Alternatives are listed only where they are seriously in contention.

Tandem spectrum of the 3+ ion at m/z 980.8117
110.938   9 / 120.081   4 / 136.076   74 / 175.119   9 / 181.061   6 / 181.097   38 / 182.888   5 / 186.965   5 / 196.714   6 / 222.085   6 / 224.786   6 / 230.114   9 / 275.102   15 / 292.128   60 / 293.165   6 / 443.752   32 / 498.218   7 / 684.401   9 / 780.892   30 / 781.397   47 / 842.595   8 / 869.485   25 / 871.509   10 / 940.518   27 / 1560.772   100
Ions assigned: 175.119: y1; 684.401: y6; 869.485: y8; 940.518: y9; 1560.772: y14; 780.892: y14^2; 292.128: b2; 275.102: b2-17; 230.114: int(TQ); 136.076: immonium Y; 781.397: y14^2 isotope
Candidates, best first:
  YQMTGVEEVTQIPQEEHAANGPELLR at M+1	60%
Precursor neutral mass: 2939.413 Da (M+1 peak)

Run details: The sample is from Homo sapiens. The proteins underwent trypsin digestion. Fragment ions were generated by HCD.